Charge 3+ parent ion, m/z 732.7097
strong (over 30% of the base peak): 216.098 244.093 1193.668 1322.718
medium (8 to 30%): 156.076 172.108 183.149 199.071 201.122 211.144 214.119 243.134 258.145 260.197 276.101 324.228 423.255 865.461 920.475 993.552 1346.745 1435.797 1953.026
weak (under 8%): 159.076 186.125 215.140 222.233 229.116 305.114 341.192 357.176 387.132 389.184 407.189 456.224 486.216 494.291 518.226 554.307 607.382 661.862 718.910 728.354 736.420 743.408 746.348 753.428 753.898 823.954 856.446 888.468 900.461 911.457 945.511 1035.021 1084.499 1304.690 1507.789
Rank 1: (cam)-ADLEM(ox)QIESLKEELAYLK (moderate, 70%); else AD(cam)LEM(ox)QIESLKEELAYLK (very low, 5%)
Localization is not certain.
Assigned peaks (top candidate): 260.197 -> y2, 423.255 -> y3, 494.291 -> y4, 607.382 -> y5, 736.420 -> y6, 865.461 -> y7, 993.552 -> y8, 1193.668 -> y10, 1322.718 -> y11, 661.862 -> y11(2+), 1435.797 -> y12, 920.475 -> y15(2+), 1953.026 -> y16, 244.093 -> b2, 357.176 -> b3, 486.216 -> b4, 1304.690 -> y11-18, 888.468 -> y15-64(2+), 911.457 -> y15-18(2+), 216.098 -> a2, 201.122 -> internal-SL, 215.140 -> internal-LE-28, 229.116 -> internal-DL, 243.134 -> internal-LE, 258.145 -> internal-KE, 276.101 -> internal-M(ox)Q, 389.184 -> internal-M(ox)QI, 518.226 -> internal-LEM(ox)Q

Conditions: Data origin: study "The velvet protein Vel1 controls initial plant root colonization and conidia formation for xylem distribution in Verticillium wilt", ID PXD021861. Organism(s): Verticillium dahliae JR2. The sample: strain: JR2; material: mycelium; medium: potato dextrose medium; time: 72 h growth; extract: GFP-Trap affinity pull-down. The protein sample was treated with trypsin for digestion. Instrument | Q Exactive HF. These are deconvoluted peaks, so an ion of higher charge, the precursor included, can appear at its 1+ m/z.